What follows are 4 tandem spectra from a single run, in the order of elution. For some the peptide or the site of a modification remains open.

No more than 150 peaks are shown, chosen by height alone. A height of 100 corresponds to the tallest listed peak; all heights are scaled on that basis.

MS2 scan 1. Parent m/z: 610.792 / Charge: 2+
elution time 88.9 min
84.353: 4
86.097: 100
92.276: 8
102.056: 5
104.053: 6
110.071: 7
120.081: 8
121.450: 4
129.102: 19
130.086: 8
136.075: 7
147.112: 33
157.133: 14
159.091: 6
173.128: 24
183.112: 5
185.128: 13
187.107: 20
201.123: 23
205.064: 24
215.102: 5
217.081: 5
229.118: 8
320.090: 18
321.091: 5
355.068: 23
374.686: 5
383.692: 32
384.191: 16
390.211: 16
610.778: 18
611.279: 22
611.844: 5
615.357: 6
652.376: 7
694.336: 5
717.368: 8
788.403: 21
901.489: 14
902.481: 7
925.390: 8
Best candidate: M[+15.9949]GDLANNVGWK - high, 99%
Peak labels:
L/I immonium: 86.097
y1: 147.112
b2: 205.064
internal DL-CO: 201.123
y7: 788.403
y1-H2O: 129.102
b3: 320.090
y3: 390.211
y8: 901.489
internal LA-CO: 157.133
internal LA: 185.128
y1-NH3: 130.086
internal DL: 229.118
y6: 717.368
W immonium: 159.091
M immonium: 104.053
b3 13C: 321.091

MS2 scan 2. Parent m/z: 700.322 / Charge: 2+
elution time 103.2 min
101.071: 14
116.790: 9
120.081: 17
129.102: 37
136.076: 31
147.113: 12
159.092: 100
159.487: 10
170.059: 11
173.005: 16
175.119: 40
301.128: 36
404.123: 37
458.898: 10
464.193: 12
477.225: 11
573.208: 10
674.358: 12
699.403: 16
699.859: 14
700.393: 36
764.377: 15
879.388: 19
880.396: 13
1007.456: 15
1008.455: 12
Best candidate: not identified

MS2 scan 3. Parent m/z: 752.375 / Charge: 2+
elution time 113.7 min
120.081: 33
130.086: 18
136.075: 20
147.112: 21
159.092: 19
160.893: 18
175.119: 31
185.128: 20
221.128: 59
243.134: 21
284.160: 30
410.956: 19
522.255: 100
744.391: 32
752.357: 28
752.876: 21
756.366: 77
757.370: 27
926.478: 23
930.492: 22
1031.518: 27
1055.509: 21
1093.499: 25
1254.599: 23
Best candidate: LSTFEGIPHPYDK - fairly high, 90%
Peak labels:
y4: 522.255
y6: 756.366
F immonium: 120.081
b3-H2O: 284.160
y6 13C: 757.370
y8: 926.478
y9: 1055.509
y1: 147.112
Y immonium: 136.075
y1-NH3: 130.086

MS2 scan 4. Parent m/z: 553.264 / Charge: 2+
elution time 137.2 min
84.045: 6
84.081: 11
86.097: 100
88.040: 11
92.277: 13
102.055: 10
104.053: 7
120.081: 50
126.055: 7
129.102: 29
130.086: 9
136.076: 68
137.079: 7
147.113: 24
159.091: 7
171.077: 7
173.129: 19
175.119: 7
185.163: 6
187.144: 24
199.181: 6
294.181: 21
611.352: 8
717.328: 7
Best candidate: no peptide assigned

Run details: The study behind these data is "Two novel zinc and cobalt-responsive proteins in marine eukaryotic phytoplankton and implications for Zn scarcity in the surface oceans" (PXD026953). The study asks how marine diatoms respond at the proteome level to scarce zinc and cobalt, and identifies two Zn/Co responsive proteins (ZCRP-A and ZCRP-B). In this dataset, Thalassiosira pseudonana cultures grown with added zinc (no cobalt) or with a range of added cobalt (no zinc) were analysed by label-free global proteomics. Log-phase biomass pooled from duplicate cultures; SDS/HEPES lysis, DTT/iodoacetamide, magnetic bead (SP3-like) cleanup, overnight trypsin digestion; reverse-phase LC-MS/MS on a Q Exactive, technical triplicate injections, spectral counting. Conditions of this sample: organism: Thalassiosira pseudonana; strain: CCMP1335; material: whole cells; treatment: zinc added (no cobalt); time: log phase; medium: EDTA-buffered trace metal seawater medium. Protease: trypsin. Analysis was carried out on Q Exactive.